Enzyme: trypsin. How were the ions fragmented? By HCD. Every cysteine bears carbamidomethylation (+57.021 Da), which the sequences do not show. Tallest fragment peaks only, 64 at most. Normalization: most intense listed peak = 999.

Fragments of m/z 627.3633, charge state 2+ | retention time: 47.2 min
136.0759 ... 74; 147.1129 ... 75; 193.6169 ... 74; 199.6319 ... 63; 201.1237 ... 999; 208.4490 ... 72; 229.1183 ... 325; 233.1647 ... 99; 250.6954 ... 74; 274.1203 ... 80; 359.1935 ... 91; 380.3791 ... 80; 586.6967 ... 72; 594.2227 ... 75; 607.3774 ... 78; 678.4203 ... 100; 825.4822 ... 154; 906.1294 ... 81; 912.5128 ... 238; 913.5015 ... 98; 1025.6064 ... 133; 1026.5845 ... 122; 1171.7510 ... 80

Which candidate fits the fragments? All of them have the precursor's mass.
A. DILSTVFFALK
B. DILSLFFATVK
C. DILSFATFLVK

C, that is, DILSFATFLVK. Matched b and y ions per candidate: 5 for A, 5 for B and 7 for C.

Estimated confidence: almost certain, 99%
Identified fragments: [(147.1129, "y1"), (607.3774, "y5"), (678.4203, "y6"), (825.4822, "y7"), (912.5128, "y8"), (1025.6064, "y9"), (229.1183, "b2"), (201.1237, "a2")]